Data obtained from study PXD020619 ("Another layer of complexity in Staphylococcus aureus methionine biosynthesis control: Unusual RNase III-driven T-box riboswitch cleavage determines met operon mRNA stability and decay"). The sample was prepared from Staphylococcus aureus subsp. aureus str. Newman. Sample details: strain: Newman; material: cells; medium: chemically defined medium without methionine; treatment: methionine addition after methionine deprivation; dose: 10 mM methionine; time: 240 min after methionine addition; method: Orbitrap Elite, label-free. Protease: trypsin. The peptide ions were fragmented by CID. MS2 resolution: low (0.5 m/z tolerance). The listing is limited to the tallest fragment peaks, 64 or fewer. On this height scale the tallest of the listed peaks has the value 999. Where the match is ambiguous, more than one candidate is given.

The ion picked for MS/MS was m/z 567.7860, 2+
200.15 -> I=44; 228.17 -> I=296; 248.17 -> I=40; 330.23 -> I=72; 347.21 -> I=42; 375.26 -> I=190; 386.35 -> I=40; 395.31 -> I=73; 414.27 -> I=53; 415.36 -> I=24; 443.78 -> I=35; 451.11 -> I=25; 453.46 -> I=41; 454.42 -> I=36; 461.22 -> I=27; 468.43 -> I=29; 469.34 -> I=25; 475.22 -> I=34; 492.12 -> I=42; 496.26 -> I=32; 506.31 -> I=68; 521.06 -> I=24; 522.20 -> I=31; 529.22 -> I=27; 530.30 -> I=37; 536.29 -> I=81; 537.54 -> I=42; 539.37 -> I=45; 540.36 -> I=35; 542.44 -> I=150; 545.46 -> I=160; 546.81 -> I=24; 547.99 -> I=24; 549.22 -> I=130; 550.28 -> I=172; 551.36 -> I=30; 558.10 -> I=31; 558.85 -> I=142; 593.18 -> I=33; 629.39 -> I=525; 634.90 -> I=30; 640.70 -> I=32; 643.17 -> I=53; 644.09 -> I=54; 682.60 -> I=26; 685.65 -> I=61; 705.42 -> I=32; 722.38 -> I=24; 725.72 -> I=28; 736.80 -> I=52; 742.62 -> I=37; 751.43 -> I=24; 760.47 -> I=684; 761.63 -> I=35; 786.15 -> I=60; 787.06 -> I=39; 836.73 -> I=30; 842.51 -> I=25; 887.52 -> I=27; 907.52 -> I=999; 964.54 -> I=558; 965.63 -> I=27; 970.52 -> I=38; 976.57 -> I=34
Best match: (cam)-LGFMSFFTK 75%; else another sequence or form 25%
Assigned peaks:
200.15 → a2
228.17 → b2
248.17 → y2
347.21 → a3
375.26 → b3
395.31 → y3
506.31 → b4
542.44 → y4
558.85 → parent-H2O(2+)
629.39 → y5
722.38 → b6-H2O
760.47 → y6
761.63 → y6 isotope
887.52 → b7
907.52 → y7
964.54 → y8
965.63 → y8 isotope
970.52 → b8-H2O